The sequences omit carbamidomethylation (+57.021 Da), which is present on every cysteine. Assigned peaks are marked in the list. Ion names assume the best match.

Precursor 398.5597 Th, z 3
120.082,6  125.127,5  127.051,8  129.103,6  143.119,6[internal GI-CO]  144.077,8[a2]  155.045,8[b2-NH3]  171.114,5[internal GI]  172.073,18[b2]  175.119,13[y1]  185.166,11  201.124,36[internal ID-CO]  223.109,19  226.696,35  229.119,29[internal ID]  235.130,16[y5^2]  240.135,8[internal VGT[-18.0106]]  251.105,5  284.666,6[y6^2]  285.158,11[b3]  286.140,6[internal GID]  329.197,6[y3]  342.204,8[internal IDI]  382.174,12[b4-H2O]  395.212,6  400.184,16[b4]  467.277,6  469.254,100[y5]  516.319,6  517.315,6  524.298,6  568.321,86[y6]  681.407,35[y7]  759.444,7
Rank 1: NGIDILVGT[-18.0106]PGR, very likely
Modifications: dehydration on T9; Residues whose order the peaks leave open: N1-G2, G8-T9, P10-G11

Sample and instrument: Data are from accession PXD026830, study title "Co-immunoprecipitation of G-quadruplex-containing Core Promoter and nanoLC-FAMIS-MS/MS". Origin (species): Homo sapiens. Conditions of this sample: strain: HEK293T; material: nuclear extract; extract: pull-down with biotinylated G4-containing core promoter DNA; treatment: vehicle (DMSO). The digest was prepared with trypsin. The fragmentation method was HCD, and the measurements were made on Orbitrap Exploris 480.